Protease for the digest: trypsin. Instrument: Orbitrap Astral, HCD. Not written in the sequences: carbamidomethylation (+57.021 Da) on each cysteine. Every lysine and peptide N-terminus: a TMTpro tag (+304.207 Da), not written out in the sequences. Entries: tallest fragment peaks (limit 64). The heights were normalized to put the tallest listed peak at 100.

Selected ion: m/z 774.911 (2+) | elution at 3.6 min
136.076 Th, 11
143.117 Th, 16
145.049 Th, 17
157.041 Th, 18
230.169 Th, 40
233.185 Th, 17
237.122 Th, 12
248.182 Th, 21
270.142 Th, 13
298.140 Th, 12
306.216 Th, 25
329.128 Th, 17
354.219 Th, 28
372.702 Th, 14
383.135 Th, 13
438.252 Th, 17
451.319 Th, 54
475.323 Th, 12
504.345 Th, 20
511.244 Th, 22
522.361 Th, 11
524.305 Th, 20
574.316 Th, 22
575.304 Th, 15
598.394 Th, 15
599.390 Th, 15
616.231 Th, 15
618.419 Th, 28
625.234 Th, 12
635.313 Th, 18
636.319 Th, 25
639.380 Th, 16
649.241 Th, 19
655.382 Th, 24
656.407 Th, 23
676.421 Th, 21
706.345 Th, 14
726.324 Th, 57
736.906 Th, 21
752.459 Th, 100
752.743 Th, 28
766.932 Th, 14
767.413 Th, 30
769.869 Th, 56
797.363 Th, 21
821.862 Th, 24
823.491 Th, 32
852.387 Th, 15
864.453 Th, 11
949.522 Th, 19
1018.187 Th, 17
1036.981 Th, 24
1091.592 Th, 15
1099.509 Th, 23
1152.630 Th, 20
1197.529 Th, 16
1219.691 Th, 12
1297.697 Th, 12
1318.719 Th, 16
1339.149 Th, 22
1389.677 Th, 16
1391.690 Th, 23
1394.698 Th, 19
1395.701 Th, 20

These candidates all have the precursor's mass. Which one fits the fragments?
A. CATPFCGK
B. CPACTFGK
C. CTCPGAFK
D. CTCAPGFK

The answer is D.

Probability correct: 0.95
Fragment ions: 451.319 y1 | 598.394 y2 | 726.324 b3 | 752.459 y4 | 797.363 b4 | 823.491 y5